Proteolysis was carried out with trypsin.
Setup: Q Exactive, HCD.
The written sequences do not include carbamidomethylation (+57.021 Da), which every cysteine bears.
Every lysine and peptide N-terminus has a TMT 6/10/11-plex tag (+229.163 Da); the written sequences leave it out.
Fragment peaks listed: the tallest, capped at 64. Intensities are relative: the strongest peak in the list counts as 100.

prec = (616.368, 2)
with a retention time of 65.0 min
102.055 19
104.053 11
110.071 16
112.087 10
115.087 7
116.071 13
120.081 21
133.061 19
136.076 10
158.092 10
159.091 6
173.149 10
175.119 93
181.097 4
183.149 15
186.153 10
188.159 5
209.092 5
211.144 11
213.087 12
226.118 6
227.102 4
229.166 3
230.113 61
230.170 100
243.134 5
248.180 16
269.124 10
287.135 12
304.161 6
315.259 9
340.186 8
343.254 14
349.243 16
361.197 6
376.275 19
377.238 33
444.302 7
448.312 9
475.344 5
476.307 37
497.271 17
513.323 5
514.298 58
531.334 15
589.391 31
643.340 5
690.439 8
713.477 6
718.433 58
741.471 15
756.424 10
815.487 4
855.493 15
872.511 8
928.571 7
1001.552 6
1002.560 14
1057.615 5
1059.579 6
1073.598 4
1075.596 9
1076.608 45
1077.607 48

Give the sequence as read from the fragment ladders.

Charge 2+ and m/z 616.368 put the neutral mass of the precursor at 1230.721 Da.

The y series goes from the C-terminus, and its starting value is water plus a proton (19.018):
y1 175.119: +156.101 = R
y2 304.161: +129.042 = E
y4 514.298: +210.137 = a gap, perhaps L/I + P
y5 643.340: +129.042 = E
y6 756.424: +113.084 = L/I
y7 855.493: +99.069 = V
Gap between the last y ion and the whole peptide (MH+): 376.24 = F with the terminal +229.16

b-ion ladder, read starting at the N-terminus, from a single proton (1.007):
b1 377.238: +376.231 = F with the terminal +229.16
b2 476.307: +99.069 = V
b3 589.391: +113.084 = L/I
b4 718.433: +129.042 = E
b5 815.487: +97.054 = P
b6 928.571: +113.084 = L/I
b7 1057.615: +129.044 = E
Delta (MH+ - H2O - last b): 156.10 = R

The matched peptide is FVIEPLER, calculated mass 1230.718 Da. The steps do not tell L from I, so the letters chosen there are not shown by the ladders.

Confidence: 0.99
Interpreted peaks: 230.170 tag ion; 175.119 y1+; 514.298 y4+; 718.433 b4+; 476.307 b2+; 377.238 b1+; 589.391 b3+; 120.081 F immonium; 102.055 E immonium; 497.271 y4-NH3+; 349.243 a1+; 855.493 y7+; 183.149 internal-PL-CO; 287.135 y2-NH3+; 211.144 internal-PL; 112.087 R-NH3 immonium; 756.424 y6+; 158.092 y1-NH3+; 448.312 a2+; 340.186 internal-IEP; 690.439 a4+; 928.571 b6+; 304.161 y2+; 243.134 internal-IE; 1057.615 b7+; 643.340 y5+; 209.092 internal-EP-H2O; 815.487 b5+; 227.102 internal-EP